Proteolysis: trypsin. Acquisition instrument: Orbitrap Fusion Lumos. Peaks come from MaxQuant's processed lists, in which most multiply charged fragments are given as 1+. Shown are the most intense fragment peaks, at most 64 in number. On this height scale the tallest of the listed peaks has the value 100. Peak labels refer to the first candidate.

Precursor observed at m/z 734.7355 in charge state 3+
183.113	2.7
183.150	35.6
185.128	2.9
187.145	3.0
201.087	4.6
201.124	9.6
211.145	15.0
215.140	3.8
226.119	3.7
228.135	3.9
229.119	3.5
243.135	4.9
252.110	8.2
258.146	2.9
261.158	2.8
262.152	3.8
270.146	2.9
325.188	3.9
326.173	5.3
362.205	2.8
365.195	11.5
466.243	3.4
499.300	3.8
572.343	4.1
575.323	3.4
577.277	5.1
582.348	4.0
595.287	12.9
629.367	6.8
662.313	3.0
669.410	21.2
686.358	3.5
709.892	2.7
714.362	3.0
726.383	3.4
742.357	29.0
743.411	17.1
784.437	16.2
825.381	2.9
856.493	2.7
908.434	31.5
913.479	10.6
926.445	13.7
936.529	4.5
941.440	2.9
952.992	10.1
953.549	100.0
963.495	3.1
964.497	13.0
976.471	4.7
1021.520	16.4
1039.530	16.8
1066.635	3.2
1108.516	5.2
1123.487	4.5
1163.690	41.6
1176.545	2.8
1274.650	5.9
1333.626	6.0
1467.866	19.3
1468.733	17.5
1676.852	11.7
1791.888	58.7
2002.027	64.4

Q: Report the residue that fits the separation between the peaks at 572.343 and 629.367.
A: Gap 57.024: glycine (G), residue mass 57.021.

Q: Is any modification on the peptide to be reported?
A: No modification to report.

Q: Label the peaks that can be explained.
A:
y2	261.16
y3	362.21
y5	572.34
y6	629.37
y7	743.41
y8	856.49
y9	953.55
y10	1066.64
y11	1163.69
y11 2+	582.35
b2	252.11
b3	365.20
b4	466.24
b5	595.29
b6	742.36
b8	926.45
b9	1039.53
y7-NH3	726.38
y9-NH3	936.53
b5-H2O	577.28
b8-H2O	908.43
b9-H2O	1021.52
a6	714.36
SI-H2O internal	183.11
IP-CO internal	183.15
IT-CO internal	187.15
SI internal	201.12
IP internal	211.15
IT internal	215.14
IN internal	228.14
PIN internal	325.19

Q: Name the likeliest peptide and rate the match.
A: NHITEFPSIPLPINGPITNK
Est. probability: 99%

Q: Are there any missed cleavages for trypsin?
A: No, none.